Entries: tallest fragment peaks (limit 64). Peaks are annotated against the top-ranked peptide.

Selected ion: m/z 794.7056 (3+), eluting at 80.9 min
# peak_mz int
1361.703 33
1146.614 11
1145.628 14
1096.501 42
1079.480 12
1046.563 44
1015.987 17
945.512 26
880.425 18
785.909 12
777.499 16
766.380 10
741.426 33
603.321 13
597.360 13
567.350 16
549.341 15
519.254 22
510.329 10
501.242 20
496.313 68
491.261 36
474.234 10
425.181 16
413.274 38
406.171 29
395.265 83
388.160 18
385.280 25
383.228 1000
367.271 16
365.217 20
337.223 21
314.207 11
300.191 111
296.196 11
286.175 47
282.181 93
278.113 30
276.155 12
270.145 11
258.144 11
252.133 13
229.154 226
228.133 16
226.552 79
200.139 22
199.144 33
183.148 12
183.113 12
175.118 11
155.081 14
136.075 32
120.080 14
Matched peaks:
y9: 1096.501
Imm-Y: 136.075
b2: 278.113
y7: 880.425
b3: 425.181
Imm-F: 120.080
y5: 603.321
y9-NH3: 1079.480
y1: 175.118
y6: 766.380
Candidate: YNFVYSGINEVSENYNNTVR - fairly high, 90%
Formula: C105H152N28O36; Precursor error: +1.1 ppm; Explained intensity: 8%; Organism: Fervidobacterium pennivorans; Neutral mass: 2381.095 Da; Residues whose order the peaks leave open: Y1-N2, V4-V11, S12-E13, N16-V19

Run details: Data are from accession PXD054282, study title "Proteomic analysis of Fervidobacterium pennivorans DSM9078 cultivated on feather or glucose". Species sampled: Fervidobacterium pennivorans DSM 9078. The peptides come from proteins digested with trypsin. Instrument of acquisition: Orbitrap Exploris 480.